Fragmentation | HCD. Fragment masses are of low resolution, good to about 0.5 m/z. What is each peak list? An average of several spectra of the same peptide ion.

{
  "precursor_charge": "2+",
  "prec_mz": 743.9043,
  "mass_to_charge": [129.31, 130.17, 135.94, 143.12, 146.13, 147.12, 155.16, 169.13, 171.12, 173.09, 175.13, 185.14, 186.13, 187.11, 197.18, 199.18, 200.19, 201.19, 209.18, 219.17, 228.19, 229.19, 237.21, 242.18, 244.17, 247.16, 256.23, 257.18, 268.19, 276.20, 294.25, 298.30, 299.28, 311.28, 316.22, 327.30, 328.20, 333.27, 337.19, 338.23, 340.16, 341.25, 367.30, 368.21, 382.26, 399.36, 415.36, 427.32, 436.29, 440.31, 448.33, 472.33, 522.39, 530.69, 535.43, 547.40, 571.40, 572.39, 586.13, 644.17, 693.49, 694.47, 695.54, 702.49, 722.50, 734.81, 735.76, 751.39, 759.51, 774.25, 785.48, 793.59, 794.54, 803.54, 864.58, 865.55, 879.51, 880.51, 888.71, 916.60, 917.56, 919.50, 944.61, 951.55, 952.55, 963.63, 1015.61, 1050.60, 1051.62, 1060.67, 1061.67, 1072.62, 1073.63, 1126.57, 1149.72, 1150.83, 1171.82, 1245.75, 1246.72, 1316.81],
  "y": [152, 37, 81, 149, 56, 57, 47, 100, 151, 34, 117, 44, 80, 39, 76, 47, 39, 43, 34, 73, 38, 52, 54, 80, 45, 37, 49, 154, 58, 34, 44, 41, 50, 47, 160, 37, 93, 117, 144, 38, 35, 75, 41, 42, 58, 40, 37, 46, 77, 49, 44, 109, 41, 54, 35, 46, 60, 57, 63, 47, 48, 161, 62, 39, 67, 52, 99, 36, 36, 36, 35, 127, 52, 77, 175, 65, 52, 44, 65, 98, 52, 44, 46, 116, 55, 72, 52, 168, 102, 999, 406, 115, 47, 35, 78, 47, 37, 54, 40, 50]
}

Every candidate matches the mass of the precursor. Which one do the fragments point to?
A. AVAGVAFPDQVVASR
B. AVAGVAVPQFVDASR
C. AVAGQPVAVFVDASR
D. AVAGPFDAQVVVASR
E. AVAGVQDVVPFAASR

C (AVAGQPVAVFVDASR). Matched fragment ions of the b and y series: 9 for A, 12 for B, 16 for C, 10 for D and 7 for E.

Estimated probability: 99%
Explained peaks: 175.13 -> y1; 333.27 -> y3; 448.33 -> y4; 547.40 -> y5; 864.58 -> y8; 963.63 -> y9; 1060.67 -> y10; 1245.75 -> y12; 1316.81 -> y13; 171.12 -> b2; 242.18 -> b3; 299.28 -> b4; 427.32 -> b5; 316.22 -> y3-NH3; 143.12 -> a2; 399.36 -> a5; 694.47 -> y6 or b8; 793.59 -> y7 or b9; 735.76 -> prec-NH3++; 865.55 -> y8 isotope; 1061.67 -> y10 isotope; 1246.72 -> y12 isotope